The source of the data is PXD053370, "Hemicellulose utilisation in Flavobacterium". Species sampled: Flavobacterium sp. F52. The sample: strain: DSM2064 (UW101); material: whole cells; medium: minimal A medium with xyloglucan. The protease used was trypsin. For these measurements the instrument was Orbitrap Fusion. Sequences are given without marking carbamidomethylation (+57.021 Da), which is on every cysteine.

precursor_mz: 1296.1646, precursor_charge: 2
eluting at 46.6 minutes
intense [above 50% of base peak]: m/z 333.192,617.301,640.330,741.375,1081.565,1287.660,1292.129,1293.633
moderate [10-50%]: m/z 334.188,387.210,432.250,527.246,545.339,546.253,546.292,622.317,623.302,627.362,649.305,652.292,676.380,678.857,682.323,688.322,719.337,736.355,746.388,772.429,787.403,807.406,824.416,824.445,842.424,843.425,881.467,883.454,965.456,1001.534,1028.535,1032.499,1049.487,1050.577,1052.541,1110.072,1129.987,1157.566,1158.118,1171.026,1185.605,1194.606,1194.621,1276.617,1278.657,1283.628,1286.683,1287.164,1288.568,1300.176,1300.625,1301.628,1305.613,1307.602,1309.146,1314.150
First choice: SINDPITTNEVNVSGFLNMLVASR
Confidence: strong
PTMs: none
Chemical formula: C111H183N31O38S
Theoretical neutral mass: 2590.3061 Da
Share of listed intensity explained: 27%
Neutral mass: 2590.315 Da
Residues whose order the peaks leave open: S1-D4, N9-V13, S14-G15, F16-N18, A22-R24
Labelled peaks: 333.19 is y3; 432.25 is y4; 545.34 is y5; 676.38 is y6; 1050.58 is y9; 1194.62 is y11; 1081.57 is y20++; 527.25 is b5; 640.33 is b6; 741.38 is b7; 842.42 is b8; 622.32 is b6-H2O; 623.30 is b6-NH3; 824.42 is b8-H2O; 1287.16 is precursor-H2O++